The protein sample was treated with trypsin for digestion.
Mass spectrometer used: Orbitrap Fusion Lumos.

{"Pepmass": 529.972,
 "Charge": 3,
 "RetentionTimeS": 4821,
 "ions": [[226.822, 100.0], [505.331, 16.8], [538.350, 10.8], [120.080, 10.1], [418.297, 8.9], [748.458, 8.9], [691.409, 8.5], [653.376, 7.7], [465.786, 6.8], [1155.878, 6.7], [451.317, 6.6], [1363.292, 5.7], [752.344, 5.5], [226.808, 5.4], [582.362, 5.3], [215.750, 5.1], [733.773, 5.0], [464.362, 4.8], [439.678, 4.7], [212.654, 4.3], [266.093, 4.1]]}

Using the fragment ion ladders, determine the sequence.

Precursor: m/z 529.972; charge: 3+; neutral mass: 1586.894 Da.

y series, read from the C-terminus, beginning at water plus a proton (19.018):
y1 451.317: +432.299 = K(+304.21)
y2 538.350: +87.033 = S
y3 653.376: +115.026 = D
Subtracting the last y ion from MH+: 934.53 = a stretch of undetermined residues

Beginning at a proton (1.007), read the b ions from the N-terminus:
b1 418.297: +417.290 = L/I with the terminal +304.21
b2 505.331: +87.034 = S
b3 691.409: +186.078 = W

The complement of y 653.376 lies 244.12 from b 691.409: possibly F + P, or L/I + M (order not shown)

Reading, N- to C-terminus: (tmtpro)-LSW<gap 244.12>DSK(tmtpro) (unresolved stretches are given as masses). Leu and Ile weigh the same, so both are written L.

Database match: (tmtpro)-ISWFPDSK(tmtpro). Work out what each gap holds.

FP accounts for the 244.12 gap (calc. 244.121).
Total: 1586.895 Da calculated, 1586.894 Da from the precursor.

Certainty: very high, 99%
Ion assignments: 451.317 y1, 538.350 y2, 653.376 y3, 418.297 b1, 505.331 b2, 691.409 b3, 120.080 imm F